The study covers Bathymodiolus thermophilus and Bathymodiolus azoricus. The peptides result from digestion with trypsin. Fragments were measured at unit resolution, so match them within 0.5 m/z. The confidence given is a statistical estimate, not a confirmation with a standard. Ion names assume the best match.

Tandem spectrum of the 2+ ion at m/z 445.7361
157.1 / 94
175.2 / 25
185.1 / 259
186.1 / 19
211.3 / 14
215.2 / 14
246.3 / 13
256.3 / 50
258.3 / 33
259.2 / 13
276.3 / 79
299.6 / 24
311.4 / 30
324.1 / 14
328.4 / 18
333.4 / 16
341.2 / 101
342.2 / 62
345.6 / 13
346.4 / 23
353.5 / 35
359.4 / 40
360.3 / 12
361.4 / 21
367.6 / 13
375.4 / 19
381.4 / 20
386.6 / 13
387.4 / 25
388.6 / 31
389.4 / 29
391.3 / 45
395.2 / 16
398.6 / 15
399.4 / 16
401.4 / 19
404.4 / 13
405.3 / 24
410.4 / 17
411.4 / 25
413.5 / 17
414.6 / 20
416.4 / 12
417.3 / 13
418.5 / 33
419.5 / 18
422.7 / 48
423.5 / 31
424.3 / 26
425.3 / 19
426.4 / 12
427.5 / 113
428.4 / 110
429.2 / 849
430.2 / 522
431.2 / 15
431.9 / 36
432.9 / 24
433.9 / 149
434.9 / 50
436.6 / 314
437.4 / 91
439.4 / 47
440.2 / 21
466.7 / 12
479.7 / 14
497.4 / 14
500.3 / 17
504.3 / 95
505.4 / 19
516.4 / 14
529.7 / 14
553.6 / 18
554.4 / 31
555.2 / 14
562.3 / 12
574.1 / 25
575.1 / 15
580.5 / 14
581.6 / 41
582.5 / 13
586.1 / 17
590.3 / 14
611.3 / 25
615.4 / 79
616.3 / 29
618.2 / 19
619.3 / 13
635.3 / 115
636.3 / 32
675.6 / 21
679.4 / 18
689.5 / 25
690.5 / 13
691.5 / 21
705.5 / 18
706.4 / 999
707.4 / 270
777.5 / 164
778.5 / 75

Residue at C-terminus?
Residue: lysine (K).

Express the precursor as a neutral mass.
M = (m/z − 1.00728) × 2 = 889.458 Da.

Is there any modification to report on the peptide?
No.

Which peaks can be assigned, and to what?
a2 (157.1), b2 (185.1), b3 (256.3), y2-H2O (258.3), y2 (276.3), b4 (387.4), y3 (391.3), precursor-H2O^2 (436.6), y4 (504.3), y4 isotope (505.4), b6 (615.4), b6 isotope (616.3), y5 (635.3), y5 isotope (636.3), y6 (706.4), y6 isotope (707.4), y7 (777.5), y7 isotope (778.5)

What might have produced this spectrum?
1) IAAMLDEK, secure, 99%

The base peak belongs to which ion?
For m/z 706.4, the assignment is y6: the last 6 residues (AMLDEK), charge 1+.

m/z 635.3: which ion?
m/z 635.3: y5, the last 5 residues (MLDEK), charge 1+.